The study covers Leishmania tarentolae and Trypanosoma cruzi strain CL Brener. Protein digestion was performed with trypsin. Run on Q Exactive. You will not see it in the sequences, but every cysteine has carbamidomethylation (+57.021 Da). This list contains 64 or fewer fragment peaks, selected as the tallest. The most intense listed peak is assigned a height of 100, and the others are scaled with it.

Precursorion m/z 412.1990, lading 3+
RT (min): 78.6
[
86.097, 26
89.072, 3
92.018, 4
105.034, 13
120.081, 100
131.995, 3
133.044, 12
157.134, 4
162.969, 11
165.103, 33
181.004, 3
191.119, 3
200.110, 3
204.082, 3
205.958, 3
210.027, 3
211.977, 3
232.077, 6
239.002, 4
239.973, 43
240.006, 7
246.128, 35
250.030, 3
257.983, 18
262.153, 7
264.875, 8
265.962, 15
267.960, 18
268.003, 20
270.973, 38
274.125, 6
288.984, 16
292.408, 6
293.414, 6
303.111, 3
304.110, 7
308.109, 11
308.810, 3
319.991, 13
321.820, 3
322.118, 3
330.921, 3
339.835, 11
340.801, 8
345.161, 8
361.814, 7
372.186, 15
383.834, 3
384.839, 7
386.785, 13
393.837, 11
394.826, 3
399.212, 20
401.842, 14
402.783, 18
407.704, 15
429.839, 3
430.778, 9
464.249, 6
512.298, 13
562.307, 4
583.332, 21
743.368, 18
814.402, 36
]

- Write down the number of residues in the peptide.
  Peptide length = 10 residues.

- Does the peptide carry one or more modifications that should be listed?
  No modification to report.

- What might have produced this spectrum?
  FCIACAIHSR - very strong, 99%

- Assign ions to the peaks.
  immonium L/I = 86.097, immonium F = 120.081, immonium C(cam) = 133.044, y3^2+ = 200.110, y2 = 262.153, b2 = 308.109, int(CIA) = 345.161, y6^2+ = 372.186, y3 = 399.212, y7^2+ = 407.704, y8^2+ = 464.249, y4 = 512.298, y5 = 583.332, y6 = 743.368, y7 = 814.402

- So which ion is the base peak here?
  That peak, m/z 120.081, is immonium F: the immonium ion of phenylalanine.